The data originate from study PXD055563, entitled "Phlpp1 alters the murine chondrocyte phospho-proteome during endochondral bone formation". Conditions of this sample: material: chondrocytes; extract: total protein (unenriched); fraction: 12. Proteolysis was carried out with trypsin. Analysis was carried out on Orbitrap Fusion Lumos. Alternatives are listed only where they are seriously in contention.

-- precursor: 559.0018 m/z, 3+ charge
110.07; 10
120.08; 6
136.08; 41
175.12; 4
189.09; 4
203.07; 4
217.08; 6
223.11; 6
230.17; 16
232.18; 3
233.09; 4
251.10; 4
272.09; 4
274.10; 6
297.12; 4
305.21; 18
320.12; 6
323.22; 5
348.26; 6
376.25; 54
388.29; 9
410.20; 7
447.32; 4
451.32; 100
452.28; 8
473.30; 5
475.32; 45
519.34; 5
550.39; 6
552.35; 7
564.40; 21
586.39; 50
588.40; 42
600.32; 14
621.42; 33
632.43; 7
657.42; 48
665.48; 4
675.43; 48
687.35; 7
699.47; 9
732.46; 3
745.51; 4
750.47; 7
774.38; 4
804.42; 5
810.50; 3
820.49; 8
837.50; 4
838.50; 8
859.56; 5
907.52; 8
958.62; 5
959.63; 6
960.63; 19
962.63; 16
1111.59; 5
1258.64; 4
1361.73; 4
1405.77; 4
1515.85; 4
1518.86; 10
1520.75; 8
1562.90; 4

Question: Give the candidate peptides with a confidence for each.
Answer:
  [TMTpro]-AVLSYSEGLK[TMTpro] - 0.99

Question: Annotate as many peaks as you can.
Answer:
136.08 immonium Y
189.09 internal-SE-CO
217.08 internal-SE
223.11 internal-SY-CO
233.09 internal-SY-H2O
251.10 internal-SY
274.10 internal-SEG
305.21 cleaved tag
348.26 a1
376.25 b1
447.32 a2
451.32 y1
475.32 b2
564.40 y2
588.40 b3
621.42 y3
657.42 b4-H2O
675.43 b4
732.46 y4-H2O
750.47 y4
810.50 a5
820.49 b5-H2O
837.50 y5
838.50 b5
907.52 b6-H2O
1111.59 b8

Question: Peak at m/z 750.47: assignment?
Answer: Assignment for m/z 750.47: y4, i.e. the last 4 residues (EGLK), charge 1+.